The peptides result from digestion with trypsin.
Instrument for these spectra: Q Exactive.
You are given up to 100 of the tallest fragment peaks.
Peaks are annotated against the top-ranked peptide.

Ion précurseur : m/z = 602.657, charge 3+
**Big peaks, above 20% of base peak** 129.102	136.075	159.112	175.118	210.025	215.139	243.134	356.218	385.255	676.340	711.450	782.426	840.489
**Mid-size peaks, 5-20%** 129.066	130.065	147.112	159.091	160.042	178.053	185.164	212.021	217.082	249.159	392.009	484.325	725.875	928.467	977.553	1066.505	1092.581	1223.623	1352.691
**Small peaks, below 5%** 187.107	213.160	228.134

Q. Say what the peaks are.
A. {"129.066": "internal GA", "175.118": "y1", "185.164": "internal LV-CO", "213.160": "internal LV", "215.139": "a2", "228.134": "internal NL", "243.134": "b2", "356.218": "b3", "385.255": "y3", "484.325": "y4", "676.340": "y12++", "711.450": "y6", "725.875": "y13++", "782.426": "y14++", "840.489": "y7", "977.553": "y8", "1092.581": "y9", "1223.623": "y10"}

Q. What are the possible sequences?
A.
  IELVGAMDHENLVPLR, confident, 99%

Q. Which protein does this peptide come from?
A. Probable inactive receptor kinase At1g48480 (RKL1, Q9LP77), residues 415 to 430 (other genes whose proteins hold it: 2).

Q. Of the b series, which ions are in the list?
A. b2 and b3.